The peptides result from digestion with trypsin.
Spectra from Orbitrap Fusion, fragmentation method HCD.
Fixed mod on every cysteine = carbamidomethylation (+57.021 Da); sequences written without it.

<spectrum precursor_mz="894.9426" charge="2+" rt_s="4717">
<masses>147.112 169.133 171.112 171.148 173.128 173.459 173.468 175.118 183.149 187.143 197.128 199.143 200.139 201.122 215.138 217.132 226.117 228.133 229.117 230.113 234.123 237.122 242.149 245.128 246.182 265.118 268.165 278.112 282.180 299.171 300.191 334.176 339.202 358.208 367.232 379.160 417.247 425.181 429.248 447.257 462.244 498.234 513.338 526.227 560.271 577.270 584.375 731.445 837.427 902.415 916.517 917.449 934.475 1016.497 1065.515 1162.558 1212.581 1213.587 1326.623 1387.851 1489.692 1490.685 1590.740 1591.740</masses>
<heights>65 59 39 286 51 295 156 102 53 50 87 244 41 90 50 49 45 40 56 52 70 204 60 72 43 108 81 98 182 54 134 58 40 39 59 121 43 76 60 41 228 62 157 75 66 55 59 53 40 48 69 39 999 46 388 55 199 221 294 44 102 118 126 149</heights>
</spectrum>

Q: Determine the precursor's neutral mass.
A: Taking the proton mass 1.00728 off the m/z and then multiplying by 2 gives 1787.871 Da.

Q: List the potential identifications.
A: VVTYNFMPIFDWTR
Confidence: 99%

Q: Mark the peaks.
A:
ion	m/z
a2	171.148
internal VT-CO	173.128
y1	175.118
b2	199.143
internal VT	201.122
internal TY-CO	237.122
internal TY	265.118
internal YN	278.112
b3-H2O	282.180
b3	300.191
internal PIF	358.208
internal TYN	379.160
internal YNF	425.181
y3	462.244
internal TYNF	526.227
b5-NH3	560.271
y4	577.270
y6	837.427
y7-NH3	917.449
y7	934.475
y8	1065.515
y9	1212.581
y9 M+1	1213.587
y10	1326.623
y11	1489.692
y11 M+1	1490.685
y12	1590.740
y12 M+1	1591.740

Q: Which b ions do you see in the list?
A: b2 and b3.